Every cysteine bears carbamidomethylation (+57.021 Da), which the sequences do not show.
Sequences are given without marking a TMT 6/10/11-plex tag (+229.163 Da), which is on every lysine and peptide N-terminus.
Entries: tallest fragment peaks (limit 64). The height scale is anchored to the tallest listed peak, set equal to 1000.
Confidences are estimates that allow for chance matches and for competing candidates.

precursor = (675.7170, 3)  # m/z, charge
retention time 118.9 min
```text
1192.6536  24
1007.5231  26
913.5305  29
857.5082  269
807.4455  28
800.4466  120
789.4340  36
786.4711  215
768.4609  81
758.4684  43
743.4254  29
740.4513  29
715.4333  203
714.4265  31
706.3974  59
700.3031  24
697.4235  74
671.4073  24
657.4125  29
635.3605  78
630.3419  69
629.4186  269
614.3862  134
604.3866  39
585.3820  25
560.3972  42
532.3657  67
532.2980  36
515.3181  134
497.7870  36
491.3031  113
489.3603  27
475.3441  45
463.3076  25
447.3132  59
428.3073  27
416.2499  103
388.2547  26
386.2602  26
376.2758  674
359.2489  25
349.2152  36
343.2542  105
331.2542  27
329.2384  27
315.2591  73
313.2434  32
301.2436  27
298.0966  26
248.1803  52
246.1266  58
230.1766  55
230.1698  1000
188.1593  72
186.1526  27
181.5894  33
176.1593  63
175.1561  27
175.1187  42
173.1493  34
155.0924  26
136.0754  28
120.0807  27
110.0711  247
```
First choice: WVVTAAHCIEPGVK
How sure: 0.99
Modified residues: only the fixed ones; Mass error: +0.4 ppm; Matched intensity: 66%; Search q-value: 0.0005; Protein: Coagulation factor IX (F9, P16293); Position in protein: 217-230; Residues the ladder does not order: C8-I9
Annotated peaks: immonium H at 110.0711 | cleaved tag at 230.1698 | int. HC at 298.0966 | y1-NH3+ at 359.2489 | y1+ at 376.2758 | a1+ at 388.2547 | b1+ at 416.2499 | y2+ at 475.3441 | b7++ at 497.7870 | b2+ at 515.3181 | y3+ at 532.3657 | b3+ at 614.3862 | y4+ at 629.4186 | b4-H2O+ at 697.4235 | b4+ at 715.4333 | y5-H2O+ at 740.4513 | y5+ at 758.4684 | b5-H2O+ at 768.4609 | b5+ at 786.4711 | b6+ at 857.5082

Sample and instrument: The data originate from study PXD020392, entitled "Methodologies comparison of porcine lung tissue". The sample analysed here came from Sus scrofa domesticus. The sample: material: lung tissue; tmt mix: control and hydrogen sulfide inhalation lung samples; fraction: fraction 4. The digestion used trypsin. Instrument: Orbitrap Fusion Lumos; fragmentation: HCD.